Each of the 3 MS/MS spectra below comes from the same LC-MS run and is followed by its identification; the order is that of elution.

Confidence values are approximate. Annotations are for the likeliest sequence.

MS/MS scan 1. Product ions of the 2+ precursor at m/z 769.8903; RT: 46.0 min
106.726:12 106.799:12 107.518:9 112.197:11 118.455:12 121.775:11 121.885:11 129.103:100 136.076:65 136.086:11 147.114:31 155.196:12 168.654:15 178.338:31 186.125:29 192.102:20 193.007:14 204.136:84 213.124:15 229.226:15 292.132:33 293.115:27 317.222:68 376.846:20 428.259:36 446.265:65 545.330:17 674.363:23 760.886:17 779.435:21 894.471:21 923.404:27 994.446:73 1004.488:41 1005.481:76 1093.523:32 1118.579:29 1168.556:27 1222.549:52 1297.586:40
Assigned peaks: 129.103 -> y1-H2O | 136.076 -> Y immonium | 147.114 -> y1 | 186.125 -> y2-H2O | 204.136 -> y2 | 317.222 -> y3 | 428.259 -> y4-H2O | 446.265 -> y4 | 545.330 -> y5 | 760.886 -> precursor-H2O++ | 779.435 -> y7 | 894.471 -> y8 | 923.404 -> b7 | 994.446 -> b8 | 1093.523 -> b9 | 1168.556 -> y10 | 1222.549 -> b10 | 1297.586 -> y11
Call: KLENC(cam)N(deam)YAVELGK
Conf.: almost certain
Could also be: none

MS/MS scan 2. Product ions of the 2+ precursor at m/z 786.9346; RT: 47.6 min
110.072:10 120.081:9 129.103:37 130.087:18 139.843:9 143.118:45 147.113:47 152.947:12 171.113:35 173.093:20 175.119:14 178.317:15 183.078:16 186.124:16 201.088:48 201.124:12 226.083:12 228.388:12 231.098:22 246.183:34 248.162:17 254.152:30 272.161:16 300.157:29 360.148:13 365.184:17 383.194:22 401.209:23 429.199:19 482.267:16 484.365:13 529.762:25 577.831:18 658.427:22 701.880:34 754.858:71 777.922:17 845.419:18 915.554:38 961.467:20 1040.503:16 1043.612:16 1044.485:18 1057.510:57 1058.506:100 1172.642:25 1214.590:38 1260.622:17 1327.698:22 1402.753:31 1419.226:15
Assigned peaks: 129.103 -> y1-H2O | 130.087 -> y1-NH3 | 143.118 -> a2 | 147.113 -> y1 | 171.113 -> b2 | 246.183 -> y2 | 254.152 -> b3-H2O | 272.161 -> b3 | 300.157 -> int(EGL) | 383.194 -> b4-H2O | 401.209 -> b4 | 429.199 -> int(EGLE) | 577.831 -> y10-H2O++ | 701.880 -> y12++ | 777.922 -> precursor-H2O++ | 915.554 -> y8 | 1043.612 -> y9 | 1172.642 -> y10 | 1214.590 -> b11 | 1327.698 -> b12 | 1402.753 -> y12
Call: GITEQ(deam)QKEGLEIVK
Conf.: almost certain
Could also be: none

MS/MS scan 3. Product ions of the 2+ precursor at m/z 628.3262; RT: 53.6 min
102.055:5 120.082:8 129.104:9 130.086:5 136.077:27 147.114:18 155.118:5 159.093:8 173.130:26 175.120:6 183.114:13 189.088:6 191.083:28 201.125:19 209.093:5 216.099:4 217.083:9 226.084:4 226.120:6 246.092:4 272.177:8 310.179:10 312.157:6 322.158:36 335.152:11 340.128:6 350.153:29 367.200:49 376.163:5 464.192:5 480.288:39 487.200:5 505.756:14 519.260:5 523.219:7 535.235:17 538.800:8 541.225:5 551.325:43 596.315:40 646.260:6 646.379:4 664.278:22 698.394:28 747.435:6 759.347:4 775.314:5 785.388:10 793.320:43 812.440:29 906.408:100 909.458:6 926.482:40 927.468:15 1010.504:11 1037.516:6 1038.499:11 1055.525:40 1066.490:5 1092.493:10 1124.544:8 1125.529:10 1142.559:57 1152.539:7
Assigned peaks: 120.082 -> F immonium | 129.104 -> y1-H2O | 130.086 -> y1-NH3 | 136.077 -> Y immonium | 147.114 -> y1 | 173.130 -> a2 | 183.114 -> b2-H2O | 189.088 -> int(SQ(deam)-CO) | 201.125 -> b2 | 217.083 -> int(SQ(deam)) | 310.179 -> y2 | 312.157 -> b3-H2O | 367.200 -> y3 | 376.163 -> int(NNF) | 480.288 -> y4 | 551.325 -> y5 | 698.394 -> y6 | 812.440 -> y7 | 909.458 -> y8-NH3 | 926.482 -> y8 | 1038.499 -> y9-NH3 | 1055.525 -> y9 | 1124.544 -> y10-H2O | 1125.529 -> y10-NH3 | 1142.559 -> y10
Call: LSQ(deam)NNFALGYK
Conf.: highly likely
Could also be: none

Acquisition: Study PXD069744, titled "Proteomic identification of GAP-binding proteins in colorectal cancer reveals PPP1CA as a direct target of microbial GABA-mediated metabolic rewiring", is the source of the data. Species: Homo sapiens. The sample: strain: RKO; material: cell lysate; health: colorectal cancer; treatment: glyceraldehyde 3-phosphate. Digested with trypsin. Note that the data were acquired on Orbitrap Fusion Lumos with HCD fragmentation.